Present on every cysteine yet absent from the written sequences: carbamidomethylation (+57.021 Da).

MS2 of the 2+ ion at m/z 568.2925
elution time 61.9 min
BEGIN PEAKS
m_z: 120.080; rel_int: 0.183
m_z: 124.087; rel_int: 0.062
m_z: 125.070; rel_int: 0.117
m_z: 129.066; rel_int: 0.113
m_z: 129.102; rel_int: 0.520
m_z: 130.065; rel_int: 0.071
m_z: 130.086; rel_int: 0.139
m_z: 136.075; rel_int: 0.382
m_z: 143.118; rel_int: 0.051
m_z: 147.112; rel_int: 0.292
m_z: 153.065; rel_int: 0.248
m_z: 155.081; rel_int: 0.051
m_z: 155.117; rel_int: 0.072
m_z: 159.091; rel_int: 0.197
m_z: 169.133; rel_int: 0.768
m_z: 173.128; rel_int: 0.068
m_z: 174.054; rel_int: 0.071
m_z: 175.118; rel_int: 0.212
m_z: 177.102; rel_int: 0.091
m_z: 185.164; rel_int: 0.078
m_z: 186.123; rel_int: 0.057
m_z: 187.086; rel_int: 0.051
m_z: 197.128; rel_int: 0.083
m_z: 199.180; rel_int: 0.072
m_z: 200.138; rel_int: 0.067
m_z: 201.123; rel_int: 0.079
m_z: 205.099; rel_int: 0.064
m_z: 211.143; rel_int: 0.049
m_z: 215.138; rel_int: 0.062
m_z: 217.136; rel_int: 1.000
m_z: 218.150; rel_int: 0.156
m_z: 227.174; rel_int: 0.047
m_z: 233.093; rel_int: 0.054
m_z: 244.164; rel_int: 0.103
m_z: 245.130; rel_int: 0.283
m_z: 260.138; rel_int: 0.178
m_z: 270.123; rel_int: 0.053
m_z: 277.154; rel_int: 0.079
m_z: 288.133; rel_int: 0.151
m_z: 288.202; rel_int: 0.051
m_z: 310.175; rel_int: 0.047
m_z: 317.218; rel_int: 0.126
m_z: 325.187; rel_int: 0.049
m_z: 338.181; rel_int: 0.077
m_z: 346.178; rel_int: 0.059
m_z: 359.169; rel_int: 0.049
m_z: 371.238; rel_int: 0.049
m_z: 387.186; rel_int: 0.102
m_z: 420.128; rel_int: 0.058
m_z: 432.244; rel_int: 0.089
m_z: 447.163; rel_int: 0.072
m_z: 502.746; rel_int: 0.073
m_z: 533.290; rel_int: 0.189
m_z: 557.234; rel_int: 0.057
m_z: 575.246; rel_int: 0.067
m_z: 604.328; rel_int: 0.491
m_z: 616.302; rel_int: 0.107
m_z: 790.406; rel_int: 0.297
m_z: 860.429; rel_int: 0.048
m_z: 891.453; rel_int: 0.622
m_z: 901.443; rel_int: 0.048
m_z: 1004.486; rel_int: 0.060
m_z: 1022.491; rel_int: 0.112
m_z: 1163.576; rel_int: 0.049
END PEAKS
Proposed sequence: IMTWATDVAK
Confidence: 99%
Also possible: n/a
Mods: none | Precursor error: -3.4 ppm | Protein match: Mitogen-activated protein kinase kinase kinase 20 (Map3k20, Q9ESL4) | Taxon: Mus musculus | Neutral mass: 1134.570 Da | Termini: one end was not made by the enzyme | Residues whose order the peaks leave open: none
Fragment ions:
129.102  y1-H2O
130.086  y1-NH3
147.112  y1
159.091  Imm-W
200.138  y2-H2O
201.123  y2-NH3
205.099  internal-MT-CO
217.136  a2
218.150  y2
233.093  internal-MT
245.130  b2
260.138  internal-TW-CO
270.123  internal-TW-H2O
288.133  internal-TW
317.218  y3
346.178  b3
359.169  internal-TWA
387.186  internal-ATDV
432.244  y4
502.746  y9-H2O++
533.290  y5
604.328  y6
790.406  y7
891.453  y8
1004.486  y9-H2O
1022.491  y9

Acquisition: Sample species: Mus musculus. The study examines how pancreatic cancer-induced cachexia changes the active kinome of skeletal muscle. Mice received orthotopic pancreatic cancer cells or a sham surgery. Quadriceps muscle was collected when tumour-bearing mice showed cachexia and was profiled by kinase inhibitor bead enrichment and LC-MS/MS. Conditions of this sample: strain: C57BL/6J; material: quadriceps muscle; extract: multiplexed kinase inhibitor bead enrichment. Digestion enzyme: trypsin. Fragmentation: HCD; instrument: Q Exactive HF.